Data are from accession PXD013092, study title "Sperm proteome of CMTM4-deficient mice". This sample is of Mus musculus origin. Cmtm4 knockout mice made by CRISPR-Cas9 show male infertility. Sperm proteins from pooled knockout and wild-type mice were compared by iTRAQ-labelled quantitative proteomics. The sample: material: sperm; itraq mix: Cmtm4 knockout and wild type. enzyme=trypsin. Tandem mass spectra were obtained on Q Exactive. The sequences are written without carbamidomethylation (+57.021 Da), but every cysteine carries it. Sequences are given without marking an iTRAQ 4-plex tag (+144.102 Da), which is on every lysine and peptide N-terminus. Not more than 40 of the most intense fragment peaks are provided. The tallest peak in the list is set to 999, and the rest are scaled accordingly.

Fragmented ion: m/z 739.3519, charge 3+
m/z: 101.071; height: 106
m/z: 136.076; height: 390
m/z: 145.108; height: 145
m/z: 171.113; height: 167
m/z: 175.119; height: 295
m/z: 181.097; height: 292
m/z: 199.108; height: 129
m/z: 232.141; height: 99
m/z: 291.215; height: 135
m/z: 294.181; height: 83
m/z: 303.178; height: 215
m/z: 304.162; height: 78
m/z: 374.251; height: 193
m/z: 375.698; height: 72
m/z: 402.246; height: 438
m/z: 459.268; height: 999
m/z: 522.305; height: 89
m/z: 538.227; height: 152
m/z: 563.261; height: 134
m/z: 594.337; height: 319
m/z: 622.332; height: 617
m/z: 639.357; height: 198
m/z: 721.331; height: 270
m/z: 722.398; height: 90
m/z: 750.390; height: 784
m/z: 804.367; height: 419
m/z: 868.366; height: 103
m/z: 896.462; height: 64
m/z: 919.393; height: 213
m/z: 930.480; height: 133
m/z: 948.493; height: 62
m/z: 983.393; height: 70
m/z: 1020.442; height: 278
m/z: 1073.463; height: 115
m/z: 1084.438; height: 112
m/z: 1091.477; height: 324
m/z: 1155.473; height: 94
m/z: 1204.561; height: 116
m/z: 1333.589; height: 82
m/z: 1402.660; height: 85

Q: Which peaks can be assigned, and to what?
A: y(1) at 175.119, y(2) at 304.162, y(4) at 563.261, y(6) at 721.331, y(7) at 868.366, y(8) at 983.393, y(9) at 1084.438, y(10) at 1155.473, b(1) at 232.141, b(2) at 303.178, b(3) at 402.246, b(4) at 459.268, b(5) at 622.332, b(6) at 750.390, b(8) at 948.493, y(7)-CH4SO at 804.367, y(8)-CH4SO at 919.393, y(9)-CH4SO at 1020.442, y(10)-CH4SO at 1091.477, y(11)-CH4SO at 1204.561, y(13)-CH4SO at 1402.660, b(8)-H2O at 930.480, a(3) at 374.251, a(5) at 594.337, a(6) at 722.398, internal-AV at 171.113, internal-PT-H2O at 181.097, internal-PT at 199.108, Imm-Q at 101.071, Imm-Y at 136.076, tag ion at 145.108

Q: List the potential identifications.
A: SAVGYQPTLATDM[Oxidation]GTMQER
Match probability: 99%
Close rivals: none

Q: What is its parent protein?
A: ATP synthase F(1) complex catalytic subunit beta, mitochondrial (Atp5f1b, P56480), residues 327 to 345.